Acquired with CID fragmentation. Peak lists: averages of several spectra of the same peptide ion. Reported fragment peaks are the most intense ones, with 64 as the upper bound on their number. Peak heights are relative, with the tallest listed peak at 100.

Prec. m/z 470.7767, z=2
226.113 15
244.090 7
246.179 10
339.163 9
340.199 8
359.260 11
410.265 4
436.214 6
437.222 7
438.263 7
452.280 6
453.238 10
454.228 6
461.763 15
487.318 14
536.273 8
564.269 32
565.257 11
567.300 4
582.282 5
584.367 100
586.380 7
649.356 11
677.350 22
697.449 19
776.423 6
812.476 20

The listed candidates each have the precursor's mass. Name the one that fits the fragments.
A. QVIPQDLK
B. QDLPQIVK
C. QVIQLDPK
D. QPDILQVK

QDLPQIVK, listed as B. Matched b and y ions stand at 2 for A, 9 for B, 1 for C and 6 for D.

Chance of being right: 0.99
Labelled peaks: {"y2": 246.179, "y3": 359.260, "y4": 487.318, "y5": 584.367, "y6": 697.449, "y7": 812.476, "b2": 244.090, "b4": 454.228, "b5": 582.282, "b3-H2O": 339.163, "b4-H2O": 436.214, "b5-H2O": 564.269, "b5-NH3": 565.257, "b6-H2O": 677.350, "b7-H2O": 776.423, "precursor-H2O++": 461.763, "int PQ": 226.113, "int PQIV": 438.263, "int LPQI": 452.280}